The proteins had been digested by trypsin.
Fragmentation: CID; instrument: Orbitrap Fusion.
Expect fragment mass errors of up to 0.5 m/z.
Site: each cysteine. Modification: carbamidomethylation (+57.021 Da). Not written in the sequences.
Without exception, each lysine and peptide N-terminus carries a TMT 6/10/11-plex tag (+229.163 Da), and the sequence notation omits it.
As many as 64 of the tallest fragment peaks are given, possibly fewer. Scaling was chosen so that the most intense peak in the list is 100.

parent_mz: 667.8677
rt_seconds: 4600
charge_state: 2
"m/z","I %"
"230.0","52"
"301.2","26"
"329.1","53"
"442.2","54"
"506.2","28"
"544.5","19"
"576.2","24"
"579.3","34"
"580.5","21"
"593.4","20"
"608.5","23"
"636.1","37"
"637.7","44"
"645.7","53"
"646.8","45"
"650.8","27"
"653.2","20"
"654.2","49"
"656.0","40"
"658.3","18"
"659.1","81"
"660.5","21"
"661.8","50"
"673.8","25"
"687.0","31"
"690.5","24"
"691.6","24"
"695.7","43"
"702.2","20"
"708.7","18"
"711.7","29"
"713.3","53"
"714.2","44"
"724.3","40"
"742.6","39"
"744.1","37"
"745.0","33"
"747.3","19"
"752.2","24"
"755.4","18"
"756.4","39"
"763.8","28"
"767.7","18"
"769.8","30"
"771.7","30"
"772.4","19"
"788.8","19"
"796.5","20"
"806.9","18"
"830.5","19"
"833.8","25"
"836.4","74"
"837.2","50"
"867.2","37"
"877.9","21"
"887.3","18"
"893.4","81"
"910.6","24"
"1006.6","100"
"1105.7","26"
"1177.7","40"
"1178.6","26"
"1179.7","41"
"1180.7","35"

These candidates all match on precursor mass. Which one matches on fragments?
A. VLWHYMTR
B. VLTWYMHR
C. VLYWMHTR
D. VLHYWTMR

D: VLHYWTMR.

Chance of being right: 0.98
Fragment annotation: 593.4 [y4], 756.4 [y5 +Y], 893.4 [y6 +H], 1006.6 [y7 +L], 329.1 [b1 +V], 442.2 [b2 +L], 579.3 [b3 +H], 742.6 [b4 +Y], 576.2 [y4-NH3], 910.6 [b5-H2O], 301.2 [a1], 659.1 [precursor-H2O++]